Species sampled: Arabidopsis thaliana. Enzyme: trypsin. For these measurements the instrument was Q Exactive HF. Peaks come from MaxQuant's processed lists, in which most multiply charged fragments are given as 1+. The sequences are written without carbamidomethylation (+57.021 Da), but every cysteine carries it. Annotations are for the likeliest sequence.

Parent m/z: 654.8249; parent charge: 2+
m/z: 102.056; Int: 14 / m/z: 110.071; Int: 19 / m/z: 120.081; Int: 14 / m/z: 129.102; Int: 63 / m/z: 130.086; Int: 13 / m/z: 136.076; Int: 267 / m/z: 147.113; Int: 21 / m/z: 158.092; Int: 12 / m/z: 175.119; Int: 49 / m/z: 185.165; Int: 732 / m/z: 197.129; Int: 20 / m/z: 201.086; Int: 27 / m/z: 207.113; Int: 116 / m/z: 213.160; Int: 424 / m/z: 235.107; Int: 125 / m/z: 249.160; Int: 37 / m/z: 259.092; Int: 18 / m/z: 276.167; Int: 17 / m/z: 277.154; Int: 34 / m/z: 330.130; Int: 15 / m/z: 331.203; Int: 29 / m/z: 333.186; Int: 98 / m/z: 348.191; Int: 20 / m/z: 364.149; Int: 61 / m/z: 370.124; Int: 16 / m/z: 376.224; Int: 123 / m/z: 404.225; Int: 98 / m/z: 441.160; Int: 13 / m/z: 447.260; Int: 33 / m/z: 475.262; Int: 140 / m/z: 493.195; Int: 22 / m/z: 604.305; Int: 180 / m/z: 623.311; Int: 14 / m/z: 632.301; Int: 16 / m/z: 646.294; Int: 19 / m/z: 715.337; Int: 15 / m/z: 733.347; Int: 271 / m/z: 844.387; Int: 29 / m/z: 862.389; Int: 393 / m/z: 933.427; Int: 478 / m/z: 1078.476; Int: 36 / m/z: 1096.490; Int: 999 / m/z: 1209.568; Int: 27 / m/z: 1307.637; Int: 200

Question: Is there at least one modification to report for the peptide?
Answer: None.

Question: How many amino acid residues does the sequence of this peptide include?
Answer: Residues: 12.

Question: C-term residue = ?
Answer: R, that is, arginine.

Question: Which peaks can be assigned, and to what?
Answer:
ion	m/z
y1	175.119
y2	276.167
y3	333.186
y4	404.225
y5	475.262
y6	604.305
y7	733.347
y8	862.389
y9	933.427
y10	1096.490
y11	1209.568
b2	213.160
b3	376.224
b4	447.260
y1-NH3	158.092
y7-H2O	715.337
y8-H2O	844.387
y10-H2O	1078.476
a2	185.165
internal AE	201.086
internal YA-CO	207.113
internal YA	235.107
internal IY-CO	249.160
internal EE	259.092
internal IY	277.154
internal AEE	330.130
internal IYA	348.191
internal YAE	364.149
internal YAEE	493.195
immonium E	102.056
immonium Y	136.076

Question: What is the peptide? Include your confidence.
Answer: VIYAEEEAAGTR
Match confidence: 0.99